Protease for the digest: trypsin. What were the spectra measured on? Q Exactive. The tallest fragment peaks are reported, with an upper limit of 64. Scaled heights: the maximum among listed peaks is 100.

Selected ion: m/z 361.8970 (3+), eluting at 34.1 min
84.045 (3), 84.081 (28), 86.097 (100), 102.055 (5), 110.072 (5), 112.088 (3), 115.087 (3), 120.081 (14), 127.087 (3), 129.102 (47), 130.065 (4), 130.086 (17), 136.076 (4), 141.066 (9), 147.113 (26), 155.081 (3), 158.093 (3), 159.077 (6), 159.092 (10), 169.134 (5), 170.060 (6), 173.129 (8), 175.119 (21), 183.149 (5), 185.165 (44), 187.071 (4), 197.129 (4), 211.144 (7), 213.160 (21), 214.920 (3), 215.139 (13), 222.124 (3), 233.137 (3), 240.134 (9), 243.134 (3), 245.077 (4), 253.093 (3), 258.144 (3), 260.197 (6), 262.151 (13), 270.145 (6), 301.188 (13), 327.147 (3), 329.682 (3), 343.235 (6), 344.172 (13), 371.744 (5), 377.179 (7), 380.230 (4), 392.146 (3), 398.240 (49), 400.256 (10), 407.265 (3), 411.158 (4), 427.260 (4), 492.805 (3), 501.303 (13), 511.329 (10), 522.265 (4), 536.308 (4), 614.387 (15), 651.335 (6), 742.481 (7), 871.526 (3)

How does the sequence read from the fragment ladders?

A neutral mass of 1082.669 Da follows from the precursor at m/z 361.8970 with charge 3+.

y fragments, read from the C-terminus, starting with one water and one proton (19.018):
y1 147.113: +128.095 = K
y3 343.235: +196.122 = a gap (could be P + V, in either order)
y4 400.256: +57.021 = G
y5 501.303: +101.047 = T
y6 614.387: +113.084 = L/I
y7 742.481: +128.094 = K
y8 871.526: +129.045 = E
MH+ exceeds the last y ion by 212.15, corresponding to a gap (could be L/I + V, in either order)

So far the sequence reads [212.15 Da]EKLTG[196.122 Da]K, with masses in place of the unread parts. Each L may be isoleucine.

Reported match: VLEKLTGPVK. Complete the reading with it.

The gap of 212.15 is VL, calculated 212.152.
The gap of 196.122 is PV, calculated 196.121.
Whole peptide: calculated 1082.670 Da, measured 1082.669.

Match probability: 0.99
Labelled peaks:
- 84.045: immonium E-H2O
- 84.081: immonium K-NH3
- 86.097: immonium L/I
- 102.055: immonium E
- 127.087: internal-GP-CO
- 129.102: y1-H2O
- 130.086: y1-NH3
- 141.066: internal-TG-H2O
- 147.113: y1
- 155.081: internal-GP
- 159.077: internal-TG
- 169.134: internal-PV-CO
- 185.165: a2
- 197.129: internal-PV
- 213.160: b2
- 215.139: internal-LT
- 240.134: internal-EK-H2O
- 243.134: internal-LE
- 258.144: internal-EK
- 343.235: y3
- 371.744: y7²⁺
- 400.256: y4
- 427.260: y8-H2O²⁺
- 492.805: y9²⁺
- 501.303: y5
- 614.387: y6
- 742.481: y7
- 871.526: y8